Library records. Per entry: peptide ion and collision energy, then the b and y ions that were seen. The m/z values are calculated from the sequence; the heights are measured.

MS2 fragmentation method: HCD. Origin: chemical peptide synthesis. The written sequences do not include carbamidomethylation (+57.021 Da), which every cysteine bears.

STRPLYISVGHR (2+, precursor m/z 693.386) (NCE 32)
175.12 (76) [y1]; 189.09 (11) [b2]; 312.18 (4) [y2]; 345.19 (65) [b3]; 369.20 (7) [y3]; 468.27 (5) [y4]; 521.30 (14) [y9^2]; 555.30 (16) [y5]
599.35 (7) [y10^2]; 606.33 (3) [b11^2]; 649.87 (2) [y11^2]; 668.38 (17) [y6]; 718.39 (6) [b6]; 831.45 (24) [y7]; 918.50 (7) [b8]; 944.53 (7) [y8]
1017.57 (8) [b9]; 1041.58 (100) [y9]; 1074.59 (22) [b10]; 1211.65 (30) [b11]

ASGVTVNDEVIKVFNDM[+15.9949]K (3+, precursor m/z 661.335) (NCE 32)
147.11 (9) [y1]; 159.08 (30) [b2]; 216.10 (15) [b3]; 294.15 (36) [y2]; 315.17 (19) [b4]; 409.18 (3) [y3]; 416.21 (2) [b5]; 449.23 (2) [y7^2]
523.22 (11) [y4]; 619.83 (8) [y10^2]; 670.29 (23) [y5]; 677.34 (10) [y11^2]; 734.36 (72) [y12^2]; 769.35 (24) [y6]; 783.90 (37) [y13^2]; 834.42 (100) [y14^2]
883.95 (7) [y15^2]; 897.45 (25) [y7]; 912.46 (22) [y16^2]; 955.98 (3) [y17^2]; 1010.53 (22) [y8]; 1109.60 (10) [y9]; 1238.64 (5) [y10]; 1353.67 (6) [y11]
1467.71 (9) [y12]

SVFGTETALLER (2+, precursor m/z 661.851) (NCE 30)
175.12 (12) [y1]; 187.11 (61) [b2]; 304.16 (16) [y2]; 334.18 (8) [b3]; 417.25 (23) [y3]; 530.33 (24) [y4]; 568.80 (11) [y10^2]; 601.37 (27) [y5]
702.41 (64) [y6]; 831.46 (58) [y7]; 932.50 (39) [y8]; 989.53 (100) [y9]; 1136.59 (89) [y10]

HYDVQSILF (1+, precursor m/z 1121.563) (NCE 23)
301.13 (4) [b2]; 416.16 (5) [b3]; 515.22 (14) [b4]; 643.28 (23) [b5]; 730.32 (13) [b6]; 843.40 (84) [b7]; 956.48 (100) [b8]

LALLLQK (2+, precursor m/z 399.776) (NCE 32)
147.11 (45) [y1]; 185.13 (100) [b2]; 275.17 (66) [y2]; 298.21 (57) [b3]; 388.26 (80) [y3]; 411.30 (15) [b4]; 501.34 (58) [y4]; 614.42 (89) [y5]
685.46 (67) [y6]

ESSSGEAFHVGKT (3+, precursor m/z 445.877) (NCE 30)
120.07 (32) [y1]; 217.08 (25) [b2]; 248.16 (10) [y2]; 271.16 (14) [y5^2]; 305.18 (35) [y3]; 344.69 (11) [y6^2]; 380.21 (34) [y7^2]; 404.25 (32) [y4]
444.73 (16) [y8^2]; 473.24 (100) [y9^2]; 516.76 (68) [y10^2]; 541.31 (37) [y5]; 560.28 (24) [y11^2]; 603.79 (2) [y12^2]; 688.38 (25) [y6]; 759.41 (34) [y7]
888.46 (6) [y8]; 945.48 (18) [y9]; 1032.51 (4) [y10]

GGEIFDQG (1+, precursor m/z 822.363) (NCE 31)
115.05 (12) [b2]; 204.10 (35) [y2]; 244.09 (100) [b3]; 319.12 (22) [y3]; 357.18 (65) [b4]; 466.19 (52) [y4]; 504.25 (48) [b5]; 579.28 (15) [y5]
619.27 (27) [b6]; 747.33 (39) [b7]

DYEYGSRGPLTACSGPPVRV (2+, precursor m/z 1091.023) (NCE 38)
274.19 (15) [y2]; 279.10 (71) [b2]; 408.14 (55) [b3]; 470.31 (8) [y4]; 567.36 (30) [y5]; 620.29 (4) [b11^2]; 624.38 (22) [y6]; 628.22 (3) [b5]
711.41 (18) [y7]; 733.90 (5) [y14^2]; 777.41 (3) [y15^2]; 805.93 (8) [y16^2]; 856.37 (3) [b16^2]; 871.36 (20) [b7]; 887.46 (48) [y17^2]; 928.38 (9) [b8]
942.48 (30) [y9]; 951.98 (3) [y18^2]; 1032.48 (11) [b19^2]; 1033.51 (100) [y19^2]; 1043.53 (27) [y10]; 1138.52 (7) [b10]; 1156.61 (6) [y11]; 1239.56 (4) [b11]
1253.67 (20) [y12]; 1310.69 (42) [y13]

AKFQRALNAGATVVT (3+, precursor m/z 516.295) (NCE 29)
120.07 (100) [y1]; 200.14 (8) [b2]; 219.13 (32) [y2]; 465.27 (4) [b8^2]; 500.79 (10) [b9^2]; 529.30 (15) [b10^2]; 564.82 (40) [b11^2]; 600.84 (3) [y12^2]
615.34 (96) [b12^2]; 631.37 (3) [b5]; 664.88 (35) [b13^2]; 702.40 (1) [b6]; 714.41 (6) [b14^2]; 815.49 (4) [b7]; 929.53 (4) [b8]; 1000.57 (1) [b9]
1128.63 (3) [b11]; 1229.67 (4) [b12]; 1328.74 (1) [b13]

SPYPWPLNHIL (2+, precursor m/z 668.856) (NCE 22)
132.10 (7) [y1]; 185.09 (10) [b2]; 245.19 (14) [y2]; 348.16 (53) [b3]; 446.76 (9) [y7^2]; 495.28 (24) [y8^2]; 546.77 (30) [b9^2]; 576.81 (88) [y9^2]
603.31 (88) [b10^2]; 625.34 (9) [y10^2]; 631.29 (15) [b5]; 706.42 (26) [y6]; 955.47 (8) [b8]; 989.56 (100) [y8]; 1152.62 (12) [y9]